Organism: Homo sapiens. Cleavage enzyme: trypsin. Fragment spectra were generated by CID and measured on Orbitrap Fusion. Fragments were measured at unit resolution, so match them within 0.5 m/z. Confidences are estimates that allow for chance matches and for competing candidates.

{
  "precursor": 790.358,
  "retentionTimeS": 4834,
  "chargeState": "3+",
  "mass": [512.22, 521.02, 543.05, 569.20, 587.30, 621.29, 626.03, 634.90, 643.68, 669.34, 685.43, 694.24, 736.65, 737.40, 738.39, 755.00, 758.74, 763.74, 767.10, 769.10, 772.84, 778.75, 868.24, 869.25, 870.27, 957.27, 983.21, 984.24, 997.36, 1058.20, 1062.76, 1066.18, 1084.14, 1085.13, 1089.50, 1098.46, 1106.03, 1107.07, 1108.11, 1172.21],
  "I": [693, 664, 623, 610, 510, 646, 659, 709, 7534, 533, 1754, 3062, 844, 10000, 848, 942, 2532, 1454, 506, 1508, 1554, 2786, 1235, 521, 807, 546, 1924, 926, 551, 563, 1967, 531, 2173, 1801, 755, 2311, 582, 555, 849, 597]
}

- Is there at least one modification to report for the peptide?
  Yes, the peptide is modified: a TMT 6/10/11-plex tag on the N-terminus, carbamidomethylation on C13 and oxidation on M14.

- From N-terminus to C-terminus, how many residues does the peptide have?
  Residues: 18.

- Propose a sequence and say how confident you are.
  (+229.16)-EYFNSSTNLTDSC(+57.02)M(+15.99)DLAR, probability 99%

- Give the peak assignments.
  621.29: y5, 643.68: b9++, 669.34: b3, 694.24: b10++, 868.24: y7, 869.25: y7 isotope, 870.27: b5, 957.27: b6, 983.21: y8, 984.24: y8 isotope, 1058.20: b7, 1062.76: b16++, 1084.14: y9, 1085.13: y9 isotope, 1098.46: b17++, 1172.21: b8

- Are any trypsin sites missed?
  Zero.